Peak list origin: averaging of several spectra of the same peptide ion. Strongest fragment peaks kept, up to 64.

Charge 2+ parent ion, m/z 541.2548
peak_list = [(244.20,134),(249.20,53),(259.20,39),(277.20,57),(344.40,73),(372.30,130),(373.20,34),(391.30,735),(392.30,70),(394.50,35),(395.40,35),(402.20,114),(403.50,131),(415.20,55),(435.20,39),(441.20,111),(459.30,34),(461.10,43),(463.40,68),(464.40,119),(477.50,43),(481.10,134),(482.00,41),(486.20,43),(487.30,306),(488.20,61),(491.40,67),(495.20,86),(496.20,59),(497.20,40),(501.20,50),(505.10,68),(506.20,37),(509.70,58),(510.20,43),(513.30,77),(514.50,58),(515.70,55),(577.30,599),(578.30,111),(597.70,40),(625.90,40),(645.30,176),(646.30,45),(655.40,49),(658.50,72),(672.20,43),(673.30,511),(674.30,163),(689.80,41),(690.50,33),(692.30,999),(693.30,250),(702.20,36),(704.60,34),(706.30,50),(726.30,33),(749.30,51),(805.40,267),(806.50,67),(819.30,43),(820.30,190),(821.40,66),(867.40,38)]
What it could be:
1. EFLDWM(+15.99)PK, very high
PTMs: oxidation on M6 | Chemical formula: C51H72N10O14S | Intensity explained: 64% | Cleavages seen: 5 of 7 | Protein match: NADH-quinone oxidoreductase subunit C/D (nuoC, P33599) | Location: 378-385 | Organism: Escherichia coli | Order not fixed by the main ion series: E1-F2, P7-K8
Peak annotations: [(244.20, "y2"), (249.20, "a2"), (259.20, "b2-H2O"), (277.20, "b2"), (372.30, "b3-H2O"), (391.30, "y3"), (392.30, "y3 isotope"), (403.50, "y6^2"), (487.30, "b4-H2O"), (488.20, "b4-H2O isotope"), (577.30, "y4"), (578.30, "y4 isotope"), (673.30, "b5-H2O"), (692.30, "y5"), (693.30, "y5 isotope"), (805.40, "y6"), (806.50, "y6 isotope"), (820.30, "b6-H2O"), (821.40, "b6-H2O isotope")]

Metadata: Taxonomy: Escherichia coli. Which fragmentation method? CID. Fragment m/z values are accurate only to about 0.5.